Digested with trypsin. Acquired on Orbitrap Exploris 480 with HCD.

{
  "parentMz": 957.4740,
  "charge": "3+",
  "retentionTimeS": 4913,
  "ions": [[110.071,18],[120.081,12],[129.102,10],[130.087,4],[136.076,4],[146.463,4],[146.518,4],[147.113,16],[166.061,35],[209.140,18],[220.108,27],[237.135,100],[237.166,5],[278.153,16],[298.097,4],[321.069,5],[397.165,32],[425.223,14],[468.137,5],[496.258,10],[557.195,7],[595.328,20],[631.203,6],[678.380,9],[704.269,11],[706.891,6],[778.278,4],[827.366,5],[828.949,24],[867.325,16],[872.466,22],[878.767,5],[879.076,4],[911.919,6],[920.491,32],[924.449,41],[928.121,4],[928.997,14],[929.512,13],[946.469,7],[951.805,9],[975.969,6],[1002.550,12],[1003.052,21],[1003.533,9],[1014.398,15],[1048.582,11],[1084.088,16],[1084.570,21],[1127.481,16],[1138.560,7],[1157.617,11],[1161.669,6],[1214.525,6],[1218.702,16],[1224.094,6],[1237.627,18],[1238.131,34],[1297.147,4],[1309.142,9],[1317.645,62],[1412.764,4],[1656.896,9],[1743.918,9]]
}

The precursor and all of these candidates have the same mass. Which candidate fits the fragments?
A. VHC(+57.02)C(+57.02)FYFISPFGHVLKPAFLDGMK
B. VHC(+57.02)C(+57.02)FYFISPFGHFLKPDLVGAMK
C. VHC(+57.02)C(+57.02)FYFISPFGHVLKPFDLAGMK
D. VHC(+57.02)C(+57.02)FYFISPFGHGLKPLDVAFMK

Best fit: D
Matching the b and y ions to the spectrum gives 25 for A, 25 for B, 25 for C and 34 for D.

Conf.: secure
Annotation: {"imm. H": 110.071, "imm. F": 120.081, "y1-18": 129.102, "y1-17": 130.087, "imm. Y": 136.076, "y1": 147.113, "a2": 209.140, "b2": 237.135, "y2": 278.153, "internal HC(+57.02)": 298.097, "internal C(+57.02)C(+57.02)": 321.069, "b3": 397.165, "y3": 425.223, "internal C(+57.02)C(+57.02)F": 468.137, "y4": 496.258, "b4": 557.195, "y5": 595.328, "internal C(+57.02)C(+57.02)FY": 631.203, "y12^2": 678.380, "b5": 704.269, "y13^2": 706.891, "y15^2": 828.949, "b6": 867.325, "y16^2": 872.466, "y22^3": 878.767, "b15^2": 911.919, "y8": 920.491, "y23^3": 924.449, "y17^2": 928.997, "precursor-17^3": 951.805, "b16^2": 975.969, "y18^2": 1002.550, "y18^2 isotope": 1003.052, "b7": 1014.398, "y9": 1048.582, "y19^2": 1084.088, "b8": 1127.481, "b19^2": 1138.560, "y20^2": 1157.617, "y10": 1161.669, "b9": 1214.525, "y11": 1218.702, "y21^2": 1237.627, "y21^2 isotope": 1238.131, "b22^2": 1297.147, "y22-17^2": 1309.142, "y22^2": 1317.645, "y13": 1412.764, "y15": 1656.896, "y16": 1743.918}